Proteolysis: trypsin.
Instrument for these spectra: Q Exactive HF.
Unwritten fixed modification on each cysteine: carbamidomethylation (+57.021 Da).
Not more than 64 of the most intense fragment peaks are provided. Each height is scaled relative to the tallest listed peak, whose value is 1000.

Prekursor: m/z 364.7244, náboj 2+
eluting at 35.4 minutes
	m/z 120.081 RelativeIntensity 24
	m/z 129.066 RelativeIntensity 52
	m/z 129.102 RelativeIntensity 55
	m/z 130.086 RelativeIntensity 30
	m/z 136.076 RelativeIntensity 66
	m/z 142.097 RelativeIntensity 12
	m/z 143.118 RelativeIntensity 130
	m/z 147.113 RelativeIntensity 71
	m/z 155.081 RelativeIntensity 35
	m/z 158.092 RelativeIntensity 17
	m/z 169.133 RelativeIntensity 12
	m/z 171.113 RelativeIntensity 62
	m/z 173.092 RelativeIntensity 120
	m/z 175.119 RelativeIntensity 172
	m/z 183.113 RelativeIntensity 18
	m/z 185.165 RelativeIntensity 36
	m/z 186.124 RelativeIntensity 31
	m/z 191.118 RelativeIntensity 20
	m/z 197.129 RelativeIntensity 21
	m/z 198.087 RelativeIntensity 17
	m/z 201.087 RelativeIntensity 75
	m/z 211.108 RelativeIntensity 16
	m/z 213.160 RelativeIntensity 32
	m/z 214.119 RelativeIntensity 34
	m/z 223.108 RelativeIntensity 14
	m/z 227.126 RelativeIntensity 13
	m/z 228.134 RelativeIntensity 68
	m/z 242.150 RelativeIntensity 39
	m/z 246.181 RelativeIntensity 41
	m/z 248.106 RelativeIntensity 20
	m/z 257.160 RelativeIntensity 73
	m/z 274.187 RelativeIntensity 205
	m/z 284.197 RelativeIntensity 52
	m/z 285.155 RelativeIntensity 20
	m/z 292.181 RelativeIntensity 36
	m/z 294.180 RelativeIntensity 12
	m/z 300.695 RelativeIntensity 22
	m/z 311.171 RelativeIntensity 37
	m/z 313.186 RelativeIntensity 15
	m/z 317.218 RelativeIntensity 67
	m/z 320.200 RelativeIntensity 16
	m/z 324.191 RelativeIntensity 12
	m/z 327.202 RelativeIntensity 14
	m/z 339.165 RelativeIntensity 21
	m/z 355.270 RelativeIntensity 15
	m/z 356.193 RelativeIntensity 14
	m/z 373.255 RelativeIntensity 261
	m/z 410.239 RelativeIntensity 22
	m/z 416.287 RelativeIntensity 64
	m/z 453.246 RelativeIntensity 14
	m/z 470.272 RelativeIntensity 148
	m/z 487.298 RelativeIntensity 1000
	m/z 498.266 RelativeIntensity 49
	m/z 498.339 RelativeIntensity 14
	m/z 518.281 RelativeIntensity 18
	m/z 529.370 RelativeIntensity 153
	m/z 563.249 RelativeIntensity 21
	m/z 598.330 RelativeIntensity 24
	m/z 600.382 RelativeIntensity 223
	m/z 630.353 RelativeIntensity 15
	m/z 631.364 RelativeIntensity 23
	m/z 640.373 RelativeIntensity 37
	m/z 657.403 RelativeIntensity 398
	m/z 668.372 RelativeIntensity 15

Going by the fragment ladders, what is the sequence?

Given a precursor m/z of 364.7244 and a charge of 2+, the neutral mass equals 727.434 Da.

y series, C-terminal end first, starting from the mass of water plus a proton (19.018):
y1 175.119: +156.101 = R
y2 274.187: +99.068 = V
y3 373.255: +99.068 = V
y4 487.298: +114.043 = N
y5 600.382: +113.084 = L/I
y6 657.403: +57.021 = G
The gap from the last y ion to the whole peptide (MH+) is 71.04, which corresponds to A

b series | from N-terminus | start H+ (1.007):
b 129.066: +128.059 = maybe Q, or A + G; order not shown
b 242.150: +113.084 = L/I
b 356.193: +114.043 = N
Interval from the last b ion to the full peptide (MH+ less H2O): 354.24 = an unread stretch

AGLNVVR, calculated mass 727.434 Da, is the peptide that was matched. The ladders do not distinguish L from I.

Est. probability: 99%
Peak identities: 129.066 (b2), 143.118 (int(GL-CO)), 158.092 (y1-NH3), 171.113 (int(GL)), 175.119 (y1), 186.124 (int(NV-CO)), 214.119 (int(NV)), 228.134 (int(LN)), 242.150 (b3), 257.160 (y2-NH3), 274.187 (y2), 285.155 (int(GLN)), 292.181 (y5-NH3++), 300.695 (y5++), 313.186 (int(NVV)), 327.202 (int(LNV)), 339.165 (b4-NH3), 356.193 (b4), 373.255 (y3), 470.272 (y4-NH3), 487.298 (y4), 600.382 (y5), 640.373 (y6-NH3), 657.403 (y6)